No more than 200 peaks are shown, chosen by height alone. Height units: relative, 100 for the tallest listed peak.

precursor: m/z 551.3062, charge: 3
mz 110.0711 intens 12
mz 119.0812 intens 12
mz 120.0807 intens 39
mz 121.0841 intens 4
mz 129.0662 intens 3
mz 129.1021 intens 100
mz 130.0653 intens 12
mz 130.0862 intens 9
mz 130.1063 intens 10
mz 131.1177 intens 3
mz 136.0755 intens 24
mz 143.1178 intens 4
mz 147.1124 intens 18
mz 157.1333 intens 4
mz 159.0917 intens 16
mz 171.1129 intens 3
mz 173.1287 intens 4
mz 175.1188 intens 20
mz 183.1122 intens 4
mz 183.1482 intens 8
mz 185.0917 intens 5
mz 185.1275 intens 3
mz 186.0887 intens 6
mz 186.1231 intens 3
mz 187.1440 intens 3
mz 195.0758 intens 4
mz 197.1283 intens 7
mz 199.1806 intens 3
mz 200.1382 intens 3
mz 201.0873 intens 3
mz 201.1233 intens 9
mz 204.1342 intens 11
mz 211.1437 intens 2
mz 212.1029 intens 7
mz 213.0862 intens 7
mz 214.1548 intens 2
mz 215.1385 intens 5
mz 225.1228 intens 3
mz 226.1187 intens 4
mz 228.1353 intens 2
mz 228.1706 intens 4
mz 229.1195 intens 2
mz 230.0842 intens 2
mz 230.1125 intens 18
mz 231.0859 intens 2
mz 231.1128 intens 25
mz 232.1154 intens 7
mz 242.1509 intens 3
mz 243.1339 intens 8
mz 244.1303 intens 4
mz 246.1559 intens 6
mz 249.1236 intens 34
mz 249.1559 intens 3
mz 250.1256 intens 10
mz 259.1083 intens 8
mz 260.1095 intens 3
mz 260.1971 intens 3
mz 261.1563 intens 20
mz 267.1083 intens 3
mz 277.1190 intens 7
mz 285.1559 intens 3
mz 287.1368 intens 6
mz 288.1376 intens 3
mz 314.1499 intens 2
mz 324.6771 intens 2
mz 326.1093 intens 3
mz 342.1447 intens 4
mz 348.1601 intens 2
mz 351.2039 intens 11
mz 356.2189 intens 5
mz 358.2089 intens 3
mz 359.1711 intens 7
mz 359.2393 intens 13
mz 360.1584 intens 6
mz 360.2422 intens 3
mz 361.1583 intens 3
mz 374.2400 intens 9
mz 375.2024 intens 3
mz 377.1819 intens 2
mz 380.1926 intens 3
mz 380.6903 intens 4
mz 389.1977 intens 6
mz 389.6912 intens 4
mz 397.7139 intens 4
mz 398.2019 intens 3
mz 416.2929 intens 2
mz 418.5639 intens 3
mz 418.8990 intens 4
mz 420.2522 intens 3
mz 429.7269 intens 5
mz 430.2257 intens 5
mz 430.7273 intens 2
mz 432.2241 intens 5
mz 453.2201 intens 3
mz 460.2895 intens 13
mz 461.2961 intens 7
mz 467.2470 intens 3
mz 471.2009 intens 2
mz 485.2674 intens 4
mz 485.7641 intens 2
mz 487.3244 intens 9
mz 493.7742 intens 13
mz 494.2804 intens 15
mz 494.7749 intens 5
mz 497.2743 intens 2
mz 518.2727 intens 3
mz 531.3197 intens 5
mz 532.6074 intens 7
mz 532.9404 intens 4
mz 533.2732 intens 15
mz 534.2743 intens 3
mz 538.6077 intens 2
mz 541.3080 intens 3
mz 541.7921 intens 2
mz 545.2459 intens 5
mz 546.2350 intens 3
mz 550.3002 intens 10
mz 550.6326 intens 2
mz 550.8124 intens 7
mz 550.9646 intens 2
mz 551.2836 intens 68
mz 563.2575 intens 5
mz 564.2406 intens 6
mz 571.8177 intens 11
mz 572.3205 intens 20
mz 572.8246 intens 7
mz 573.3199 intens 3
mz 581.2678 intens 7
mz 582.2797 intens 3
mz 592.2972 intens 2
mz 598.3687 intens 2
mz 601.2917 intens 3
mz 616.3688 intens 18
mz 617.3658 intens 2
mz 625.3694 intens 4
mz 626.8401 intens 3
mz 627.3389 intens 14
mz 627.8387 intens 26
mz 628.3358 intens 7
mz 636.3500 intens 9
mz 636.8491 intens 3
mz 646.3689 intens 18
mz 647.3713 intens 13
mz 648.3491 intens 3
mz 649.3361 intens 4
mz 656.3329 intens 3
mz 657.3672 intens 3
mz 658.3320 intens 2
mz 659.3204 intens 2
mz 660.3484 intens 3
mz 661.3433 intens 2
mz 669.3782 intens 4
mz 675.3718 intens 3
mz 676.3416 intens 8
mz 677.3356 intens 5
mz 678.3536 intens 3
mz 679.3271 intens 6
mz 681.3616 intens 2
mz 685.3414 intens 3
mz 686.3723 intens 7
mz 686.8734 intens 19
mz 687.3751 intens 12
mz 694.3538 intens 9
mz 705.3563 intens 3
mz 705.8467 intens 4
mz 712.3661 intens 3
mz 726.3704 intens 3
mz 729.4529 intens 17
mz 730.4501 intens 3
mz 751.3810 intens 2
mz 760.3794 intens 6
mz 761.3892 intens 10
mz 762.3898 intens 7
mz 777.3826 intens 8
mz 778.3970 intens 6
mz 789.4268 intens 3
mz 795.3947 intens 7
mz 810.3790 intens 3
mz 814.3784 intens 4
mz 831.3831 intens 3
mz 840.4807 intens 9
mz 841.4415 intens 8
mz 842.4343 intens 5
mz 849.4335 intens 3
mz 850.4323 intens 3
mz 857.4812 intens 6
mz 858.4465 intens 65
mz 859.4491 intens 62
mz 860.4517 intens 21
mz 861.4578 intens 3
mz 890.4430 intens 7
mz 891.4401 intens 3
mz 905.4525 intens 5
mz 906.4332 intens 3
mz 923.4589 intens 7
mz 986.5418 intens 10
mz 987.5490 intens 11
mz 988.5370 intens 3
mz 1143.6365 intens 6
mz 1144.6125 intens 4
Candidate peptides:
  QVHESLTQLELINK (confidence 99%)
Mods: none | Elemental formula: C72H122N20O24 | Calculated monoisotopic mass: 1650.8941 Da | Intensity explained: 21% | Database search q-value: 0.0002 | Organism: Mus musculus | Observed mass: 1650.897 Da
Interpreted peaks: 129.1021: y(1)-H2O | 261.1563: y(2) | 147.1124: y(1) | 616.3688: y(5) | 729.4529: y(6) | 110.0711: immonium H | 130.1063: y(1)-H2O iso1 | 694.3538: b(6) | 374.2400: y(3) | 487.3244: y(4) | 130.0862: y(1)-NH3 | 840.4807: y(7)-NH3 | 676.3416: b(6)-H2O | 777.3826: b(7)-H2O | 581.2678: b(5) | 795.3947: b(7) | 923.4589: b(8) | 564.2406: b(5)-NH3 | 389.1977: b(7)-H2O^2 | 905.4525: b(8)-H2O | 563.2575: b(5)-H2O | 244.1303: y(2)-NH3 | 389.6912: b(7)-NH3^2 | 420.2522: y(7)-H2O^2 | 906.4332: b(8)-NH3 | 730.4501: y(6) iso1 | 398.2019: b(7)^2 | 200.1382: a(2) | 228.1353: b(2)
Probable second peptide in the scan: EFTQGVKPDWTIAR (3+), giving 175.1188: y(1) | 246.1559: y(2) | 277.1190: b(2) | 359.2393: y(3) | 460.2895: y(4) | 646.3689: y(5) | 858.4465: y(7) | 986.5418: y(8)

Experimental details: The study covers Homo sapiens and Mus musculus. Mouse cerebellum lysed in 8 M urea, in-solution trypsin digestion, label-free nLC-ESI-MS/MS on Orbitrap Exploris 480; sacsin immunoprecipitation eluates from differentiated SH-SY5Y cells analysed on Q Exactive HF. enzyme=trypsin. Fragmentation was done with HCD.